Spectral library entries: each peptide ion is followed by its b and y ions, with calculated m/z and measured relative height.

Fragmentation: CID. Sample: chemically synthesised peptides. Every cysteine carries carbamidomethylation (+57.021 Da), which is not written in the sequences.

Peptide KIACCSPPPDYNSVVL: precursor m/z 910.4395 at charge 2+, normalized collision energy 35
313.223 40 b3
457.715 20 b8(2+)
473.254 90 b4
563.755 50 b10(2+)
633.285 150 b5
694.377 160 y6
720.317 819 b6
745.824 30 b13(2+)
795.358 829 b14(2+)
817.370 180 b7
844.892 999 b15(2+)
914.422 20 b8
1003.509 60 y9
1100.562 559 y10
1126.502 130 b10
1187.594 40 y11
1289.565 90 b11
1403.608 100 b12
1490.640 30 b13
1507.656 10 y13
1589.709 40 b14

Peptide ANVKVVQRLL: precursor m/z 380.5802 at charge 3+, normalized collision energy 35
132.102 10 y1
186.087 140 b2
245.186 20 y2
256.663 20 b5(2+)
265.176 60 y4(2+)
285.156 50 b3
306.197 30 b6(2+)
314.711 100 y5(2+)
364.245 40 y6(2+)
370.227 20 b7(2+)
401.287 120 y3
413.251 20 b4
428.292 420 y7(2+)
448.277 30 b8(2+)
477.827 999 y8(2+)
504.819 70 b9(2+)
512.319 90 b5
529.346 330 y4
534.848 280 y9(2+)
611.388 20 b6
628.414 30 y5
727.482 20 y6

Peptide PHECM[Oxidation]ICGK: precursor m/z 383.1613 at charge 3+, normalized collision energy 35
147.113 60 y1
182.586 20 y3(2+)
204.134 100 y2
235.119 220 b2
239.128 50 y4(2+)
262.600 140 b4(2+)
312.646 110 y5(2+)
336.117 529 b5(2+)
364.162 999 b3
392.659 160 b6(2+)
457.182 140 y7(2+)
472.675 150 b7(2+)
477.249 659 y4
501.186 100 b8(2+)
524.192 150 b4
525.712 240 y8(2+)
624.284 80 y5
671.228 230 b5
784.312 20 b6

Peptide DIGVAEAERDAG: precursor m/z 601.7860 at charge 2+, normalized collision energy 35
229.118 80 b2
262.103 20 y3
286.140 120 b3
385.208 200 b4
418.204 100 y4
456.245 110 b5
471.238 20 b9(2+)
487.731 80 y10(2+)
528.751 470 b10(2+)
544.273 30 y11(2+)
547.247 130 y5
564.270 999 b11(2+)
585.288 90 b6
618.284 170 y6
656.325 80 b7
747.327 200 y7
785.368 80 b8
818.364 629 y8
917.432 30 y9
941.469 80 b9
974.454 180 y10
1056.496 90 b10

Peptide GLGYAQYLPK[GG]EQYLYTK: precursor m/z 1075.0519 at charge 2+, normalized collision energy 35
411.224 30 y3
462.235 10 b5
524.308 20 y4
590.293 20 b6
642.335 50 y9(2+)
667.841 10 b11(2+)
687.371 30 y5
698.877 10 y10(2+)
753.357 60 b7
815.430 40 y6
866.441 150 b8
879.957 40 y13(2+)
944.472 40 y7
961.488 10 y14(2+)
989.999 40 y15(2+)
1186.610 20 y8
1205.631 20 b10
1283.663 999 y9
1334.674 20 b11
1396.747 290 y10
1462.733 10 b12
1559.810 120 y11
1625.796 20 b13
1687.869 30 y12
1738.880 30 b14
1758.906 20 y13
1901.943 20 b15